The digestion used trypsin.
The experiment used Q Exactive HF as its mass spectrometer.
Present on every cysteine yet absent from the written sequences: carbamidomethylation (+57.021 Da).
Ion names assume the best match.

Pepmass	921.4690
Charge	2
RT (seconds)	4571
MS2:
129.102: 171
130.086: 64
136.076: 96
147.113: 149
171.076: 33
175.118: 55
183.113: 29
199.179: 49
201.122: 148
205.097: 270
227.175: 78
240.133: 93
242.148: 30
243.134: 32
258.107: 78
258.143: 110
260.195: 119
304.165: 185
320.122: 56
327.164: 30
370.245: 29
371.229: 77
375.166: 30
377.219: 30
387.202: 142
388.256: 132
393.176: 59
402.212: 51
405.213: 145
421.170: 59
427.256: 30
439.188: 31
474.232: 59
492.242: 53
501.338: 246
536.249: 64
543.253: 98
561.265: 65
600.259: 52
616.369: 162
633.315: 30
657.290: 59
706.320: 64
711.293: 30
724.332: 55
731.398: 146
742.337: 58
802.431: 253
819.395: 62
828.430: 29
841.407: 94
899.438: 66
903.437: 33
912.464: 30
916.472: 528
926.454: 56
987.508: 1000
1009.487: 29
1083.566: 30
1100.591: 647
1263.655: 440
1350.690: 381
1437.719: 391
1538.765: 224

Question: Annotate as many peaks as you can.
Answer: 147.11 (y1), 260.20 (y2), 388.26 (y3), 501.34 (y4), 616.37 (y5), 731.40 (y6), 802.43 (y7), 916.47 (y8), 987.51 (y9), 1100.59 (y10), 1263.66 (y11), 1350.69 (y12), 1437.72 (y13), 1538.77 (y14), 205.10 (b2), 304.17 (b3), 405.21 (b4), 492.24 (b5), 742.34 (b7), 926.45 (b9), 129.10 (y1-H2O), 130.09 (y1-NH3), 370.25 (y3-H2O), 371.23 (y3-NH3), 899.44 (y8-NH3), 1083.57 (y10-NH3), 387.20 (b4-H2O), 474.23 (b5-H2O), 561.27 (b6-H2O), 724.33 (b7-H2O), 377.22 (a4), 912.46 (precursor-H2O²⁺), 183.11 (int. VT-H2O), 201.12 (int. VT), 240.13 (int. GVT-H2O), 242.15 (int. LQ), 258.14 (int. GVT), 136.08 (Imm-Y)

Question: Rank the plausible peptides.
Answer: FGVTSSYLANADDLQIK [99%]